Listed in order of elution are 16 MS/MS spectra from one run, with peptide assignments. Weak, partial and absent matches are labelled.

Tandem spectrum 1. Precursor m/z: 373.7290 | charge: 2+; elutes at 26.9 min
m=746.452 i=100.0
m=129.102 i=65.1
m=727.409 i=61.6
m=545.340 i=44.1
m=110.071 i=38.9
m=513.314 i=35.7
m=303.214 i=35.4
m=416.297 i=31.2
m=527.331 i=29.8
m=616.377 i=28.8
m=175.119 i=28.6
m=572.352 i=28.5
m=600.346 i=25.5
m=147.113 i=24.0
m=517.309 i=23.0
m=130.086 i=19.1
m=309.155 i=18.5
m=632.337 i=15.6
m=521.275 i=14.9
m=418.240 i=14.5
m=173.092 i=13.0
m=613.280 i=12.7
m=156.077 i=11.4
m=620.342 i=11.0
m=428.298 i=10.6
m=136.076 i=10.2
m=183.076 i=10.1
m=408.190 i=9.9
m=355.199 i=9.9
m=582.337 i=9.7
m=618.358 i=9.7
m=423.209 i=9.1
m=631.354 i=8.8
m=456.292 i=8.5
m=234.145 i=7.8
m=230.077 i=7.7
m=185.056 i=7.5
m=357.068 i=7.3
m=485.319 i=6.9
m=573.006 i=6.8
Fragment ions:
y1 +K 147.113
y2 +S 234.145
b4 456.292
b5 +G 513.314
b6 +S 600.346
y1-H2O 129.102
y1-NH3 130.086
b6-H2O 582.337
a4 428.298
a5 485.319
a6 572.352
precursor 746.452
Top candidate: RVTVGSK
Match probability: 65%
Alternative assignments: anything else [35%]

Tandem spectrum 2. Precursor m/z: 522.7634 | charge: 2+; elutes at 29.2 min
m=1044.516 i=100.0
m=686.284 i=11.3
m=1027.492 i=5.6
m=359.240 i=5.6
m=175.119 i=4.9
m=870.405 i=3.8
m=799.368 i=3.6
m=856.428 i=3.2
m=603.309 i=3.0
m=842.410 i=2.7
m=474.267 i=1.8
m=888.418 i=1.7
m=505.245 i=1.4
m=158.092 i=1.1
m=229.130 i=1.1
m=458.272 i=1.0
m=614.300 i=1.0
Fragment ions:
y1 +R 175.119
y3 +LA 359.240
y4 +D 474.267
y5 +E 603.309
b6 686.284
b7 +L 799.368
b8 +A 870.405
y1-NH3 158.092
y2-NH3 229.130
y7-NH3 856.428
a8 842.410
precursor 1044.516
Top candidate: GNNREDLAR
Match probability: 99%
Modifications: none
Cleavages seen: 5 of 8
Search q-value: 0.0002
Order not fixed by the main ion series: G1-R4

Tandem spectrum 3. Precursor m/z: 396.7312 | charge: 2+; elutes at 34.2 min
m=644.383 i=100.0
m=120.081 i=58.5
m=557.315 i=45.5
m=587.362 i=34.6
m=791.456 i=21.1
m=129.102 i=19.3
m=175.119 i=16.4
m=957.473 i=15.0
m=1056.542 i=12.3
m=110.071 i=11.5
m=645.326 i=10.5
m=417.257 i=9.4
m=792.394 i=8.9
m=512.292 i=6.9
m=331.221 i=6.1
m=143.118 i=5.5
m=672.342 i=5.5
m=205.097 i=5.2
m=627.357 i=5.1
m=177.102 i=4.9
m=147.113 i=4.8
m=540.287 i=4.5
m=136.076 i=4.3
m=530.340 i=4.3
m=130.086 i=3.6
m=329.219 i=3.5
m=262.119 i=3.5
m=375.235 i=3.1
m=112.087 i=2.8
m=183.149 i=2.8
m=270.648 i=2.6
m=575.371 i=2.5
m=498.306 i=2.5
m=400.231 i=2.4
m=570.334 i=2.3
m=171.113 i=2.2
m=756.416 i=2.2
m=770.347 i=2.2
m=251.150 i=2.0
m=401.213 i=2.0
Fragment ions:
y1 +R 175.119
y3 +NK 417.257
y4 +L 530.340
y5 +G 587.362
y6 +G 644.383
b2 +FG 205.097
b3 +G 262.119
y3-NH3 400.231
y5-NH3 570.334
y6-NH3 627.357
a2 177.102
precursor 791.456
internal GL-CO 143.118
internal GL 171.113
imm R-NH3 112.087
imm F 120.081
Top candidate: FGGLNKR isolated at M+1
Match probability: 99%
Modifications: none
Cleavages seen: 5 of 6
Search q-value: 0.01
Order not fixed by the main ion series: N5-K6

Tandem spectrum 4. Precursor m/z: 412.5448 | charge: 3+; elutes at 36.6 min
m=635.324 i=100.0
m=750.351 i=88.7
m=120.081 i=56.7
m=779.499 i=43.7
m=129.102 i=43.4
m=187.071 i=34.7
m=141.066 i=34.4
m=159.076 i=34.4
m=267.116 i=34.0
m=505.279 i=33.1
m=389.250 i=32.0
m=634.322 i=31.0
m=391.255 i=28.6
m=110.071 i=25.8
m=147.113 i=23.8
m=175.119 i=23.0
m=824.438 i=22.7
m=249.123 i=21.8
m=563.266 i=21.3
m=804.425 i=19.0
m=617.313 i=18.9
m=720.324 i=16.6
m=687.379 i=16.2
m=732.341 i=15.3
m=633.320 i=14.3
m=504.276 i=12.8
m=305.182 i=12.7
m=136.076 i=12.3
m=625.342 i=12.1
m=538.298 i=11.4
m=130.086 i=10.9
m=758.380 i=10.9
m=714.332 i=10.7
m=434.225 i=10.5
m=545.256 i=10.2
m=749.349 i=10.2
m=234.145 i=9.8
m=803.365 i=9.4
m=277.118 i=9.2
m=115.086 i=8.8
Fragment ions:
y1 +K 147.113
y4 +QVM 505.279
y5 +E 634.322
b9(2+) 545.256
y1-H2O 129.102
y1-NH3 130.086
b6-NH3 714.332
imm Y 136.076
Top candidate: YRPANEQVMK
Match probability: 70%
Alternative assignments: anything else [30%]

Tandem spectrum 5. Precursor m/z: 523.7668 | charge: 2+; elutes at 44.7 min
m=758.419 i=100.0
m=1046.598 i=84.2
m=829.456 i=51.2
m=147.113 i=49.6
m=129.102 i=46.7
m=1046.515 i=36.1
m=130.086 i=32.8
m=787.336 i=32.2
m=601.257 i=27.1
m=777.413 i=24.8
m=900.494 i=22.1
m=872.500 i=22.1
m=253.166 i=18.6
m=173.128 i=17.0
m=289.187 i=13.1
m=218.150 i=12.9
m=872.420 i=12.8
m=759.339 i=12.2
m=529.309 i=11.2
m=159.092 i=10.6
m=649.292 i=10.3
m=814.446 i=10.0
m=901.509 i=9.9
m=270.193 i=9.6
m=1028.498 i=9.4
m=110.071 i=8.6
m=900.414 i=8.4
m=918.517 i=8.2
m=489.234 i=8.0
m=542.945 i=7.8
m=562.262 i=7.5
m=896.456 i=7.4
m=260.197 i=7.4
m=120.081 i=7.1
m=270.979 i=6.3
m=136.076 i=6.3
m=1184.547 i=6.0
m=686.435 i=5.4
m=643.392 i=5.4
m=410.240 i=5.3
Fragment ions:
y1 +K 147.113
y2 +L 260.197
b5 601.257
b6 +W 787.336
b7 +L 900.414
y1-H2O 129.102
y1-NH3 130.086
y7-H2O 872.420
a6 759.339
imm W 159.092
Top candidate: RGEEEWLK
Match probability: 60%
Alternative assignments: anything else [40%]

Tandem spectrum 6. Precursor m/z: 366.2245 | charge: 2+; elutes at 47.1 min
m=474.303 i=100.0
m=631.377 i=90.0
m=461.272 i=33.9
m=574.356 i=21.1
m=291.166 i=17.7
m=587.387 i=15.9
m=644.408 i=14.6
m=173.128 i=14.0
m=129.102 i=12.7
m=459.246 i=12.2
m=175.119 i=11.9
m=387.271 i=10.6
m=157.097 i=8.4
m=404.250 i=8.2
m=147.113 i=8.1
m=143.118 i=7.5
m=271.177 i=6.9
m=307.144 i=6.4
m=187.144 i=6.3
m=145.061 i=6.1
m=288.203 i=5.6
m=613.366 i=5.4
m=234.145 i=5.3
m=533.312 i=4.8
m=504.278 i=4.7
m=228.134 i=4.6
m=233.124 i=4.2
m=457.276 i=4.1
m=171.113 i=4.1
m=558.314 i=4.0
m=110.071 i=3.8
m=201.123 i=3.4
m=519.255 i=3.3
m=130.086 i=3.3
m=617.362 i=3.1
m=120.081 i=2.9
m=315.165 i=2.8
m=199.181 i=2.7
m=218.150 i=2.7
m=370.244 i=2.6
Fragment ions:
y1 +R 175.119
y2 +I 288.203
y3 +V 387.271
y4 +S 474.303
y5 +I 587.387
y6 +G 644.408
b2 +SG 145.061
y2-NH3 271.177
y3-NH3 370.244
y4-NH3 457.276
Top candidate: SGISVIR
Match probability: 99%
Modifications: none
Cleavages seen: 6 of 6
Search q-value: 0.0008
Order not fixed by the main ion series: none

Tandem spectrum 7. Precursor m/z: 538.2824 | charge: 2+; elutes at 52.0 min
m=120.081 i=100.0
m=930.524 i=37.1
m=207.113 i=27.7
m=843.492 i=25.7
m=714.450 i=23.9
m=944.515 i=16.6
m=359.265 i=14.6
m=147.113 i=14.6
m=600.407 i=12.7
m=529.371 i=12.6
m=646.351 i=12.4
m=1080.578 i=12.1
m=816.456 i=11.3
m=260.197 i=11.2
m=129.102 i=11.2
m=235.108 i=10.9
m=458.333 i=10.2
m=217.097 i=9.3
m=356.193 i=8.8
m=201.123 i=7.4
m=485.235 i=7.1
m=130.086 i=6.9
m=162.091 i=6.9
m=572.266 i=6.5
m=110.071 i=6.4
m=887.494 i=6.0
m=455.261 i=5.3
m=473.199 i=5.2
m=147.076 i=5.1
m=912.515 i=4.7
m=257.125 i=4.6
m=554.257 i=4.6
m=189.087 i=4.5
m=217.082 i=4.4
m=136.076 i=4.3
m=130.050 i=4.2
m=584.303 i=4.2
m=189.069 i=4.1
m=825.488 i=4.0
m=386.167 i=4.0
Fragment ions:
y5 646.351
y7 +GI 816.456
y8 +A 887.494
y9 +G 944.515
b2 +MG 189.069
Top candidate: MGAGIEQLTR
Match probability: 85%
Alternative assignments: anything else [15%]
Modifications: none
Cleavages seen: 4 of 9
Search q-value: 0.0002
Order not fixed by the main ion series: G4-I5, E6-R10

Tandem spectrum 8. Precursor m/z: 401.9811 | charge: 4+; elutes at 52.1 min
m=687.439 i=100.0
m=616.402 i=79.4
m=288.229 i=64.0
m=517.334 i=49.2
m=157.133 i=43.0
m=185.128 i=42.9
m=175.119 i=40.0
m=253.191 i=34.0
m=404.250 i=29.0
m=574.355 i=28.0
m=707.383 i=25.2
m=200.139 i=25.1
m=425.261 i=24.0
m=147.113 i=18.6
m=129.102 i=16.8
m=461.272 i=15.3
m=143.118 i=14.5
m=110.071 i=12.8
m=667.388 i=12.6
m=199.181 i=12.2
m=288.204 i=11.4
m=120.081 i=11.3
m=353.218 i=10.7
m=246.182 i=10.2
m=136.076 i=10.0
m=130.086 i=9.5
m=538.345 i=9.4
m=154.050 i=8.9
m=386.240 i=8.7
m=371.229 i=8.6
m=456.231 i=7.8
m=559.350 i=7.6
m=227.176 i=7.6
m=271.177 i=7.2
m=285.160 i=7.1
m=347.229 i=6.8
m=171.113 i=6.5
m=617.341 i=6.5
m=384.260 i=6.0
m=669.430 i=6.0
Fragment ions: -
Top candidate: unassigned

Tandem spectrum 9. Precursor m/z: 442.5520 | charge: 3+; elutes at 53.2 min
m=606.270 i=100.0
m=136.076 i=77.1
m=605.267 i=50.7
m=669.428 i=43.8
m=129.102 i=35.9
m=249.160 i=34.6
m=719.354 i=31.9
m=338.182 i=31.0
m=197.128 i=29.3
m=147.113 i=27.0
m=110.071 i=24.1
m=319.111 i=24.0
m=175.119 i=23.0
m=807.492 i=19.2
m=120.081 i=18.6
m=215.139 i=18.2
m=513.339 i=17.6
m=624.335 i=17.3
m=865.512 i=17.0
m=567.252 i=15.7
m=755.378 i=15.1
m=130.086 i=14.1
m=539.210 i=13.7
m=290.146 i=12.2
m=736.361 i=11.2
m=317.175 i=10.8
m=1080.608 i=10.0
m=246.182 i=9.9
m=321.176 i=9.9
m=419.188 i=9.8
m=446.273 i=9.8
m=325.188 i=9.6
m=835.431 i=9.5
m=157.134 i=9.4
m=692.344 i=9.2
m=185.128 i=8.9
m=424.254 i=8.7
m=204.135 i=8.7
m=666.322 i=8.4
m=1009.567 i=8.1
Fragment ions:
y1 +K 147.113
y5 624.335
y6 +M 755.378
y1-H2O 129.102
y1-NH3 130.086
imm F 120.081
Top candidate: TSGPDLMSDFKK
Match probability: 90%
Modifications: none
Cleavages seen: 3 of 11
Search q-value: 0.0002
Order not fixed by the main ion series: T1-L6, S8-K11

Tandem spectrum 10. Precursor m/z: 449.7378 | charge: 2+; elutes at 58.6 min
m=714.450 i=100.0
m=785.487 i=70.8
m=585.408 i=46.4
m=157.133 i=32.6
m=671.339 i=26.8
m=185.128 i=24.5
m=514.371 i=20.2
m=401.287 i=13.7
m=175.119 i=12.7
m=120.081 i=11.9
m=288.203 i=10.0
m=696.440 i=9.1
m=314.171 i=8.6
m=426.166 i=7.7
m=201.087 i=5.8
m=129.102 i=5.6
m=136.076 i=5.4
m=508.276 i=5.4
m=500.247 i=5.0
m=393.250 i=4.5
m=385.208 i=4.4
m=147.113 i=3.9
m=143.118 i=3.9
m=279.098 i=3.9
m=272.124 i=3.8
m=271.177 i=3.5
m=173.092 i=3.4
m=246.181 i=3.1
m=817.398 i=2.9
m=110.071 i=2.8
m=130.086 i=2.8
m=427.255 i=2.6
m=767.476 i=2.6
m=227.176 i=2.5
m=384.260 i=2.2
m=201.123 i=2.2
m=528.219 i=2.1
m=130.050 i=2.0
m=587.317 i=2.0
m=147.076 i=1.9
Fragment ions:
y1 +K 147.113
y2 +V 246.181
y3 +F 393.250
y4 +D 508.276
y5 +Y 671.339
y1-H2O 129.102
y1-NH3 130.086
imm F 120.081
imm Y 136.076
Top candidate: GGIYDFVK
Match probability: 90%
Modifications: none
Cleavages seen: 5 of 7
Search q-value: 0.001
Order not fixed by the main ion series: G1-I3

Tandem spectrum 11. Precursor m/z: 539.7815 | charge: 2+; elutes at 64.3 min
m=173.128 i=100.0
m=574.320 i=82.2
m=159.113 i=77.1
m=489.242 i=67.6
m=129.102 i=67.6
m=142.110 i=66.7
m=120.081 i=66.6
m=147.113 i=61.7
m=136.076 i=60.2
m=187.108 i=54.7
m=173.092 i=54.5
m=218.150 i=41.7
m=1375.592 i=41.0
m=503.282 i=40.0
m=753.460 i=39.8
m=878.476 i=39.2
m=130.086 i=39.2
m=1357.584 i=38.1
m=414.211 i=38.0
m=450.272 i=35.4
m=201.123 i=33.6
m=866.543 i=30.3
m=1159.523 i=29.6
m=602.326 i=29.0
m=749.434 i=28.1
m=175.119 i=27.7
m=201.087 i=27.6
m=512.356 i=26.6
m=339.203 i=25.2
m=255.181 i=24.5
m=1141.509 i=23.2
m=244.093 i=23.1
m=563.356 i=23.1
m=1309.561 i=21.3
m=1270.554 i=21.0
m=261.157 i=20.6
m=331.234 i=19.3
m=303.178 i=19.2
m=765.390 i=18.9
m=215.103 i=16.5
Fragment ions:
y1 +K 147.113
y4 +FGV 450.272
y5 +I 563.356
y6 +W 749.434
y7 +E 878.476
b2 +AE 201.087
y1-H2O 129.102
y1-NH3 130.086
a2 173.092
imm F 120.081
Top candidate: AEEWIFGVK
Match probability: 99%
Modifications: none
Cleavages seen: 5 of 8
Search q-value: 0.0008
Order not fixed by the main ion series: A1-E2, F6-V8

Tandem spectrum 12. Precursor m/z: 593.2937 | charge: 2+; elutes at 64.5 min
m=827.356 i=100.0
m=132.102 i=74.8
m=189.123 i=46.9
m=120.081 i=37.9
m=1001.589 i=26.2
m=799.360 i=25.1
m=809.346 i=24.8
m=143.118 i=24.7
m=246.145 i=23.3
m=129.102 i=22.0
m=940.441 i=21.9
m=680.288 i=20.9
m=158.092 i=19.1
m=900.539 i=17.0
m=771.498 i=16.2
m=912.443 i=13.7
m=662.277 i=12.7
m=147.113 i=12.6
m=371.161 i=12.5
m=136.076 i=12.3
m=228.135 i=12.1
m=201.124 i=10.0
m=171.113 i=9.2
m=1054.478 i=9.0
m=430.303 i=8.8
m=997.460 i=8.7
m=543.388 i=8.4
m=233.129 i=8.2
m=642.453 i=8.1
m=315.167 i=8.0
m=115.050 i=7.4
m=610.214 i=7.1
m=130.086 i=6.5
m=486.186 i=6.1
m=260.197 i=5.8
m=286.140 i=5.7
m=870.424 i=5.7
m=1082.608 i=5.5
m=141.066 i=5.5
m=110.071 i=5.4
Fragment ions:
y1 +L 132.102
y2 +G 189.123
y3 +G 246.145
b3 +KAD 315.167
b6 +YDS 680.288
b7 +F 827.356
b8 +I 940.441
b9 +G 997.460
b10 +G 1054.478
y2-H2O 171.113
y3-H2O 228.135
b6-H2O 662.277
b7-H2O 809.346
a7 799.360
a8 912.443
internal GG 115.050
imm F 120.081
imm Y 136.076
Top candidate: KADYDSFIGGL
Match probability: 99%
Modifications: none
Cleavages seen: 6 of 10
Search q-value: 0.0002
Order not fixed by the main ion series: K1-D3, Y4-S6

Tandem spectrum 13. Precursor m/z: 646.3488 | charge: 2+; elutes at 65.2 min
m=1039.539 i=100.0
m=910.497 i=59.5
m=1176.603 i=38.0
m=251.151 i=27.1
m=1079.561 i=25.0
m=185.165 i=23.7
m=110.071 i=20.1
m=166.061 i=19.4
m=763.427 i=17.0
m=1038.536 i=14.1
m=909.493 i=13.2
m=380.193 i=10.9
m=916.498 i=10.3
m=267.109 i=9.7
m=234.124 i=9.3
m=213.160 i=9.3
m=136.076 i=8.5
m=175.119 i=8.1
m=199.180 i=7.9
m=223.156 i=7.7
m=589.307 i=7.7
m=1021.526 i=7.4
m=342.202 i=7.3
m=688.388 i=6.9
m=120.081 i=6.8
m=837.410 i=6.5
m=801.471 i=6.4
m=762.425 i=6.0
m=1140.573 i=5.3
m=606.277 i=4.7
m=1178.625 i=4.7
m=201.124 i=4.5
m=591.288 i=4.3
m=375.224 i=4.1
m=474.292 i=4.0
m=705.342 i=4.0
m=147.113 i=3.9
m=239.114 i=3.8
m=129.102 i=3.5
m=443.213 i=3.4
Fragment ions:
y7 837.410
y10 +LDI 1178.625
b3 +LLD 342.202
a2 199.180
imm H 110.071
Top candidate: LLDIPDHLQVE
Match probability: 35%
Alternative assignments: FNLDLLAEDIK isolated at M+1 [30%]; anything else [35%]
More than one sequence is compatible with the scan.

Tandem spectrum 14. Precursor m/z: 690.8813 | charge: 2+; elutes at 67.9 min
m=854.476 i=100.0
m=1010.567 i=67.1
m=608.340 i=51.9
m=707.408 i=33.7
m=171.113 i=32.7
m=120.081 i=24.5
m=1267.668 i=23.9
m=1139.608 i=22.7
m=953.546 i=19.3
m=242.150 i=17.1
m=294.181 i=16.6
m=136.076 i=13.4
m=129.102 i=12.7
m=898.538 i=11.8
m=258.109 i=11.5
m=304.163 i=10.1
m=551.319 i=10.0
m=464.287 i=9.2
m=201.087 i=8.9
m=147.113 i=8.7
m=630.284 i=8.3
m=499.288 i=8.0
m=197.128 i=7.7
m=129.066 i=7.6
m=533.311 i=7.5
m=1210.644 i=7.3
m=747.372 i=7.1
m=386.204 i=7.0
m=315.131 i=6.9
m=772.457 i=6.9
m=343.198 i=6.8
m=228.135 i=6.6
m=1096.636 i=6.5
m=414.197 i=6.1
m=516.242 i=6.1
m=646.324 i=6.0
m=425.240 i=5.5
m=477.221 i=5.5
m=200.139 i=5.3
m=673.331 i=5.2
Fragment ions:
y1 +K 147.113
y2 +F 294.181
y4 +GI 464.287
y5 +S 551.319
y6 +G 608.340
y7 +V 707.408
y8 +F 854.476
y9 +V 953.546
y10 +G 1010.567
y11 +E 1139.608
y12 +A 1210.644
y13 +G 1267.668
b2 +LG 171.113
b3 +A 242.150
y1-H2O 129.102
y5-H2O 533.311
internal GA 129.066
internal AE 201.087
internal GAE 258.109
internal GVF 304.163
internal GAEG 315.131
imm F 120.081
Top candidate: LGAEGVFVGSGIFK
Match probability: 99%
Modifications: none
Cleavages seen: 12 of 13
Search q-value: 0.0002
Order not fixed by the main ion series: G11-I12

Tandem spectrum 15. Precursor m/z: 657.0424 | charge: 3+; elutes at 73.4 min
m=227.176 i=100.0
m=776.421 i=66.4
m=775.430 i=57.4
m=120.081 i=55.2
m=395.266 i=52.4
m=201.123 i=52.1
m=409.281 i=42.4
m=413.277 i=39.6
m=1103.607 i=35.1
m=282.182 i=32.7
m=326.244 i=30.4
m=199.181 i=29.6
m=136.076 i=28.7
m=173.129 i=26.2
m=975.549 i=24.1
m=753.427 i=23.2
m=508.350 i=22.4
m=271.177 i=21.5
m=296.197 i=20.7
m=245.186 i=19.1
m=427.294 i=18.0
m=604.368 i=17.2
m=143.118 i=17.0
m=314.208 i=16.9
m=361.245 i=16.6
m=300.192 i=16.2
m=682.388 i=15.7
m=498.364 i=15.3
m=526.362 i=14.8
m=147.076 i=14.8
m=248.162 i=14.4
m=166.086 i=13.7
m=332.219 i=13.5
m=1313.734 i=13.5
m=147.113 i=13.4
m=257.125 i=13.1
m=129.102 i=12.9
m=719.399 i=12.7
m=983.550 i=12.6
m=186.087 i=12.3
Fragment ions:
y1 +K 147.113
y2 +T 248.162
y3 +I 361.245
y6 +GSV 604.368
y8 +GN 775.430
y10 +SL 975.549
y12 +GA 1103.607
b3 +GAG 186.087
b9 682.388
b10 +A 753.427
y1-H2O 129.102
internal SVI-H2O 282.182
internal VIT-H2O 296.197
internal SVI 300.192
internal VIT 314.208
Top candidate: GAGIAAGLAALGASLGNGSVITK
Match probability: 90%
Modifications: none
Cleavages seen: 10 of 22
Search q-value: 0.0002
Order not fixed by the main ion series: G1-G3, I4-A9, G12-A13, S14-L15, G16-N17, G18-V20

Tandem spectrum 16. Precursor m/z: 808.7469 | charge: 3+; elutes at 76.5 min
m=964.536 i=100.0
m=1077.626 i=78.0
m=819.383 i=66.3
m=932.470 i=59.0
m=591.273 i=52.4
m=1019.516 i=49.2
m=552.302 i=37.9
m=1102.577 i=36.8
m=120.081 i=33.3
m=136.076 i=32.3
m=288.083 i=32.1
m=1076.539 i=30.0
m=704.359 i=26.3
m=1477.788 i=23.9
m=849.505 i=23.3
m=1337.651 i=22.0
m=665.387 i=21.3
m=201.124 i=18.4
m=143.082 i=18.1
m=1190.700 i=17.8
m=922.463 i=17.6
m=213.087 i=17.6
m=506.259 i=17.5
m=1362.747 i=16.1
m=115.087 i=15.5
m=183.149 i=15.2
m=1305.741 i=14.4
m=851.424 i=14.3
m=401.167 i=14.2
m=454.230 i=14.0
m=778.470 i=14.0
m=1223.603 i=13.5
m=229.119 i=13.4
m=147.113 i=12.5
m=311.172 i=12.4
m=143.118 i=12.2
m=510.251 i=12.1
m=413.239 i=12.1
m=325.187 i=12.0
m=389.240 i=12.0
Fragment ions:
y1 +K 147.113
y6 591.273
y7 +I 704.359
y8 +D 819.383
y9 +I 932.470
y11 +GI 1102.577
internal PDIQ 454.230
imm Y 136.076
Top candidate: AYGGIYLMPDIQGIIDIGGQDSK
Match probability: 90%
Modifications: none
Cleavages seen: 6 of 22
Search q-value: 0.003
Order not fixed by the main ion series: A1-Q12, G13-I14, G18-S22

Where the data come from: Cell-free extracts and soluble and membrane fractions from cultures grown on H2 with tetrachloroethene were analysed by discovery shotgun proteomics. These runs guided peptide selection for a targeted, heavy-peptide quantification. Sonication lysis, ultracentrifugation into soluble and membrane fractions, RapiGest, reduction/alkylation, Trypsin/LysC digestion, C18 stage tip; nanoLC C18 150 min gradient on Orbitrap Exploris 480, DDA top10 HCD. The proteins had been digested by trypsin. The measurements were made on Orbitrap Exploris 480.